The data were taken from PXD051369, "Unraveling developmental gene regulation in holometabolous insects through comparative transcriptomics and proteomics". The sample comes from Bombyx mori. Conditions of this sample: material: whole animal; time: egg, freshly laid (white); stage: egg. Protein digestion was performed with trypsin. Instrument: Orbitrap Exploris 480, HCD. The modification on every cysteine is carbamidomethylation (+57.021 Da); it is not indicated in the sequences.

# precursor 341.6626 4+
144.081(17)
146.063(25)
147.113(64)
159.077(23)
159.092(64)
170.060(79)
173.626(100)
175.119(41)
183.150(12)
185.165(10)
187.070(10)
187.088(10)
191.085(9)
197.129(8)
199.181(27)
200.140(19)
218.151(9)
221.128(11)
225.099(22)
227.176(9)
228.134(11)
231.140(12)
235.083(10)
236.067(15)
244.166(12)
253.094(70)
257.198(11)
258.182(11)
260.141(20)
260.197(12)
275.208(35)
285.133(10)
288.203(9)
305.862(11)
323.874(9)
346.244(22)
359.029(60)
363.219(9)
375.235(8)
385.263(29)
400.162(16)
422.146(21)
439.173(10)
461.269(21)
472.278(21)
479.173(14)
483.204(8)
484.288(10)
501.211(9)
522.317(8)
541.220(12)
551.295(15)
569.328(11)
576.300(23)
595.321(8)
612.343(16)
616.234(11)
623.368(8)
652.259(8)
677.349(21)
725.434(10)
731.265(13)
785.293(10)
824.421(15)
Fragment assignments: y1 at 147.113, y2 at 275.208, y3 at 346.244, y3²⁺ at 173.626, y4 at 461.269, y4²⁺ at 231.140, y5 at 576.300, y6 at 677.349, y7 at 824.421, y2-H2O at 257.198, y2-NH3 at 258.182, a2 at 260.141, internal DHF at 400.162, internal WDH at 439.173, internal DHFT at 501.211, imm(W) at 159.092
Putative peptide: TWDHFTDDAKK
P(correct): 0.99
Modified residues: none; Chemical formula: C61H86N16O20; Calculated monoisotopic mass: 1362.6204 Da; Matched intensity: 36%; Cleavages seen: 7 of 10; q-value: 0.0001; From protein: Egg-specific protein (693022, Q17219); Residues: 160-170; Measured neutral mass: 1362.621 Da